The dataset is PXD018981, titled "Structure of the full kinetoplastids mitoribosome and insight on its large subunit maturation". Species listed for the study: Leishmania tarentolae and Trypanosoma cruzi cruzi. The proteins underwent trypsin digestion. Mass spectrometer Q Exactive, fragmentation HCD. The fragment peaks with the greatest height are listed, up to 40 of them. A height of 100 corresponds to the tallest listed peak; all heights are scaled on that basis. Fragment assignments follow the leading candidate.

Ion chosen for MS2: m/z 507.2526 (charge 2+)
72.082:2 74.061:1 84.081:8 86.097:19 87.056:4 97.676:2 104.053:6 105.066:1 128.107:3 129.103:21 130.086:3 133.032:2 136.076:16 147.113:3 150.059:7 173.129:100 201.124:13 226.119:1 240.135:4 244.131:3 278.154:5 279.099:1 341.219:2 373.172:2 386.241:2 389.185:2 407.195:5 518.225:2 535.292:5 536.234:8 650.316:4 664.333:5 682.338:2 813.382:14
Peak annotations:
150.059	y1
278.154	y2
407.195	y3
535.292	y4
650.316	y5
813.382	y6
201.124	b2
389.185	y3-18
173.129	a2
244.131	int(DK)
279.099	int(YD)
373.172	int(DKE)
386.241	int(KEK)
536.234	int(YDKE)
84.081	K-17 immonium
86.097	L/I immonium
104.053	M immonium
136.076	Y immonium
Sequences that fit:
1) SIYDKEKM, probability 99%
Mass error: +0.7 ppm
Cleavages seen: 6 of 7
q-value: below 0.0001
Protein match: 2-oxoisovalerate dehydrogenase subunit alpha (LtaPh_2116300, A0A640KG17)
Species: Leishmania tarentolae